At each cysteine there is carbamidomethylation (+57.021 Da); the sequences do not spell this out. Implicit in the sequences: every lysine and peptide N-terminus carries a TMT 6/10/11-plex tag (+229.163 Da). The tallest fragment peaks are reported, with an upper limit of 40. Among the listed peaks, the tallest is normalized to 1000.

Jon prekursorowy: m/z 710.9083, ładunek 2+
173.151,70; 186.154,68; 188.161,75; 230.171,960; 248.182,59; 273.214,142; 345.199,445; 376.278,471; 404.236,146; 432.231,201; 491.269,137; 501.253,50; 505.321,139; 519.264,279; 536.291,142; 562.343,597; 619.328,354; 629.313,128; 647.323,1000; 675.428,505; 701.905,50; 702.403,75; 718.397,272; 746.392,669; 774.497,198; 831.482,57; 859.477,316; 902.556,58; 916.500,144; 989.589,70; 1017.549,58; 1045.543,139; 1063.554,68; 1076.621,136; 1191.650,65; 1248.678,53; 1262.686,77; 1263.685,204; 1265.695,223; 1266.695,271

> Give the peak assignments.
230.171 [cleaved tag]; 345.199 [b1]; 376.278 [y1]; 404.236 [a2]; 432.231 [b2]; 491.269 [a3]; 501.253 [b3-H2O]; 505.321 [y2]; 519.264 [b3]; 562.343 [y3]; 619.328 [a4]; 629.313 [b4-H2O]; 647.323 [b4]; 675.428 [y4]; 701.905 [precursor-H2O++]; 702.403 [precursor-NH3++]; 718.397 [a5]; 746.392 [b5]; 774.497 [y5]; 831.482 [a6]; 859.477 [b6]; 902.556 [y6]; 916.500 [b7]; 989.589 [y7]; 1017.549 [a8]; 1045.543 [b8]; 1076.621 [y8]

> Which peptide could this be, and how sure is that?
N[Deamidated]SSQVLGEK
Match confidence: 99%

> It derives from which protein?
Adhesion G-protein coupled receptor G1 (Adgrg1, Q8K209), residues 303 to 311.

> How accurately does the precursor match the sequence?
Calc. m/z 710.9060, error +3.2 ppm.

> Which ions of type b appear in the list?
b1, b2, b3, b4, b5, b6, b7 and b8.